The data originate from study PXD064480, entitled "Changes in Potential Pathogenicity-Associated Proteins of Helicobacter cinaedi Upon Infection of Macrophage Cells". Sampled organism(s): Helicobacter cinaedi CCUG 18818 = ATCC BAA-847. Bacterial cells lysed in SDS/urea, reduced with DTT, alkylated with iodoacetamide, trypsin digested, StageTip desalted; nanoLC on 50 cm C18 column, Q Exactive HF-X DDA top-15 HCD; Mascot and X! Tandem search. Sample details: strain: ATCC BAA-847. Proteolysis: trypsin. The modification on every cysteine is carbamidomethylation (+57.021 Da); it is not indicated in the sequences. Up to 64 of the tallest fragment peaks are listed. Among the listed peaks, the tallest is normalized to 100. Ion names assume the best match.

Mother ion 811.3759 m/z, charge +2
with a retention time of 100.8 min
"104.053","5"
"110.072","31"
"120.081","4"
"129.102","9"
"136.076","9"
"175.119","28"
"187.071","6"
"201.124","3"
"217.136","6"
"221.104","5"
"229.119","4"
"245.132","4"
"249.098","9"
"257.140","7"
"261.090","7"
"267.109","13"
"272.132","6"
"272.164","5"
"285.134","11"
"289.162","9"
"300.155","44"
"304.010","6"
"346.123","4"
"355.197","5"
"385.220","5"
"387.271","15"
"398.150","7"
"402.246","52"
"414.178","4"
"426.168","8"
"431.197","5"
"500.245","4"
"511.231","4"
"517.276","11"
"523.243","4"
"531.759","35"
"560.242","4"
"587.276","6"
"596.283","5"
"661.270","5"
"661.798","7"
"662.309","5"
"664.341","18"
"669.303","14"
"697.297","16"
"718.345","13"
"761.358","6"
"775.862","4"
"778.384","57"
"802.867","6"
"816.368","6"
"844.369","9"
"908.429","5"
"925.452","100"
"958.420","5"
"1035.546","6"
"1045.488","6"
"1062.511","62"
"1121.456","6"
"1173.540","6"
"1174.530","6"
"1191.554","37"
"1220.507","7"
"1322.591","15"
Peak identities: y1 = 175.119, y2 = 289.162, y3 = 402.246, y4 = 517.276, y5 = 664.341, y6 = 778.384, y7 = 925.452, y8 = 1062.511, y8(2+) = 531.759, y9 = 1191.554, y9(2+) = 596.283, y10 = 1322.591, y10(2+) = 661.798, y11(2+) = 718.345, y12(2+) = 775.862, b2 = 187.071, b3 = 300.155, b4 = 431.197, b5 = 560.242, b6 = 697.297, b7 = 844.369, b8 = 958.420, b10 = 1220.507, y2-NH3 = 272.132, y3-NH3 = 385.220, y4-NH3 = 500.245, y6-NH3 = 761.358, y7-NH3 = 908.429, y8-NH3 = 1045.488, y8-NH3(2+) = 523.243, y9-H2O = 1173.540, y9-NH3 = 1174.530, y9-H2O(2+) = 587.276, a3 = 272.164, a6 = 669.303, a7 = 816.368, p-NH3(2+) = 802.867, int(DL-CO) = 201.124, int(LM-CO) = 217.136, int(DL) = 229.119, int(LM) = 245.132, int(EH-H2O) = 249.098, int(HF-CO) = 257.140, int(ME) = 261.090, int(EH) = 267.109, int(HF) = 285.134, int(MEH) = 398.150, int(EHF) = 414.178, int(LMEH) = 511.231, M immonium = 104.053, H immonium = 110.072, F immonium = 120.081
Candidates:
#1 ADLMEHFNFDINR (confidence 99%)
Theoretical neutral mass: 1620.7355 Da | Precursor mass error: +1.1 ppm | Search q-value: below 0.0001 | Taxon: Helicobacter cinaedi | Observed mass: 1620.737 Da